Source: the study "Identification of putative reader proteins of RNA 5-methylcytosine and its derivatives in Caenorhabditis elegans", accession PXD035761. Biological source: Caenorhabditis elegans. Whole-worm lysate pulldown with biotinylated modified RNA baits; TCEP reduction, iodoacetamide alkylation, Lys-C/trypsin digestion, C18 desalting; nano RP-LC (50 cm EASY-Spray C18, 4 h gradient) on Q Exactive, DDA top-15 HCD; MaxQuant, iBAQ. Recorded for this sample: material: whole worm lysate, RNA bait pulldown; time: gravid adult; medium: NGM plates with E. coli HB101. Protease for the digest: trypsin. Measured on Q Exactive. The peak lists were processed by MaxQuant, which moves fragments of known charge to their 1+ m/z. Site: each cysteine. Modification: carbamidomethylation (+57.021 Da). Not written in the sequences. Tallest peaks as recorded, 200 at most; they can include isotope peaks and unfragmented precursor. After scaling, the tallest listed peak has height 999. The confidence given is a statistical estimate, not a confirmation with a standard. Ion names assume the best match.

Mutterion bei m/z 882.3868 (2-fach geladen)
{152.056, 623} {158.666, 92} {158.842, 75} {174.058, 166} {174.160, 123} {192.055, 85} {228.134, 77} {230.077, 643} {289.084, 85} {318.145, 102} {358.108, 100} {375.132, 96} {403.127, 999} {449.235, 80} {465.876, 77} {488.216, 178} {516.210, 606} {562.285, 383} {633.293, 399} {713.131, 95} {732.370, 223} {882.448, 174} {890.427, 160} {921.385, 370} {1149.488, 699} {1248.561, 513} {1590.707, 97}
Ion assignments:
mz,ion
562.285,y(5)
921.385,y(8)
1149.488,y(10)
1248.561,y(11)
1590.707,y(14)
174.058,b(1)
289.084,b(2)
403.127,b(3)
516.210,b(4)
375.132,a(3)
488.216,a(4)
228.134,NL internal
230.077,DN internal
Putative IDs: {"(+42.01)-MDNLVDIDEDGTQEK": 0.99}
Modified residues: acetylation on the N-terminus | Precursor mass error: +1.3 ppm | Matched intensity: 67% | Cleavages seen: 7 of 14 | Taxon: Caenorhabditis elegans | Neutral mass: 1762.759 Da